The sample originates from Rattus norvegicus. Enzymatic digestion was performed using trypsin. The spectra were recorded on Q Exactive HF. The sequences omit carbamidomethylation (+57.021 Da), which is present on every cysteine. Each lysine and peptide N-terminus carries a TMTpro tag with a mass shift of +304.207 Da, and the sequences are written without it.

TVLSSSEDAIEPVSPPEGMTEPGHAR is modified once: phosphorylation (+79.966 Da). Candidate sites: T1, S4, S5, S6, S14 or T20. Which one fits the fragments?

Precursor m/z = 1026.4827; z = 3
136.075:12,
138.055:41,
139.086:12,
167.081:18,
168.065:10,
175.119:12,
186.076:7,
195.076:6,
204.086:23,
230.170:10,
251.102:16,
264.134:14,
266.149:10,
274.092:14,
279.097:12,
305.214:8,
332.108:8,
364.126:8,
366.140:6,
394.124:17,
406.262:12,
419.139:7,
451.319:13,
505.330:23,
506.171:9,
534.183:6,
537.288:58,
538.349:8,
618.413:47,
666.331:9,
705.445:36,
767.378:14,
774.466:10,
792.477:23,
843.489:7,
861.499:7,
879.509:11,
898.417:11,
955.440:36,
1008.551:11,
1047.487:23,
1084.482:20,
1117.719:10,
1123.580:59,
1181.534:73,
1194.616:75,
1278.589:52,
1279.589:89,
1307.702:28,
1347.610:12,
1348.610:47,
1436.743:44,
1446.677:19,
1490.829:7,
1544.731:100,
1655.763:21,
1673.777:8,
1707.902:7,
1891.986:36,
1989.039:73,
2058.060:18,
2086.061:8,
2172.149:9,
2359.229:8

Modified at S14: TVLSSSEDAIEPVS(ph)PPEGMTEPGHAR. y9 at 955.440, y10 at 1084.482 and y12 at 1278.589: consistent with S14, not with T20. When tested against b8 at 1123.580, b9 at 1194.616 and b11 at 1436.743, the placement at S14 holds and the placement at S6 does not. Fits S14, not S5: b8 at 1123.580, b9 at 1194.616 and b11 at 1436.743.

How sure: 99%
Fragment ions: 175.119 [y1], 305.214 [cleaved tag], 332.108 [int SED], 364.126 [int PVS(ph)], 406.262 [b1], 419.139 [int SSED], 505.330 [b2], 537.288 [y5], 618.413 [b3], 666.331 [y6], 705.445 [b4], 767.378 [y7], 774.466 [b5-H2O], 792.477 [b5], 861.499 [b6-H2O], 879.509 [b6], 898.417 [y8], 955.440 [y9], 1008.551 [b7], 1084.482 [y10], 1123.580 [b8], 1181.534 [y11], 1194.616 [b9], 1278.589 [y12], 1307.702 [b10], 1347.610 [y13-H3PO4], 1436.743 [b11], 1446.677 [y14-H3PO4]